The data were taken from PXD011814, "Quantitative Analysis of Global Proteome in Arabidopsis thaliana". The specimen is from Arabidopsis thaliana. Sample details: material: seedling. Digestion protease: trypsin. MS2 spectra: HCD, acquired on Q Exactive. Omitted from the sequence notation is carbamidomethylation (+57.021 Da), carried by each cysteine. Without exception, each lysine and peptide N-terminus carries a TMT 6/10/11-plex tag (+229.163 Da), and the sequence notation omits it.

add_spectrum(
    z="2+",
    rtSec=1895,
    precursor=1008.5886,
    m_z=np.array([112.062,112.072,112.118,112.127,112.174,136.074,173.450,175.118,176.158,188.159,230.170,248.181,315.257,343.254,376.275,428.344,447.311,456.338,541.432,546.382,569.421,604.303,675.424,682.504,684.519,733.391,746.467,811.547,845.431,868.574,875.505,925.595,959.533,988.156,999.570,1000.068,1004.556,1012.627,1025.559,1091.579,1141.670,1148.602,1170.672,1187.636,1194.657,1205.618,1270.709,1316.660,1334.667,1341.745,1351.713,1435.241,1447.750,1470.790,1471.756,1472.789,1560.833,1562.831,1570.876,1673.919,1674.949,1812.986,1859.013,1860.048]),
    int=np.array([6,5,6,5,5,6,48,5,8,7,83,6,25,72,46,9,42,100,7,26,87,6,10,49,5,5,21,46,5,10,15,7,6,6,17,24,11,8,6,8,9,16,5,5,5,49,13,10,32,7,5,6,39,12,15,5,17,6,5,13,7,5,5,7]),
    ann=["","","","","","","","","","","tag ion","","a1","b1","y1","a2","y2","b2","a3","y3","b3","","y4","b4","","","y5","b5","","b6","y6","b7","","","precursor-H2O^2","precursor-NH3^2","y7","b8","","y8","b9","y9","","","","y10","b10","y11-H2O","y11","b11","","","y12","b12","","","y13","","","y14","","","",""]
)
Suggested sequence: LLILEGGSEEAEVAK
Reliability: 99%
Next best: nothing close
Theoretical neutral mass: 2015.1556 Da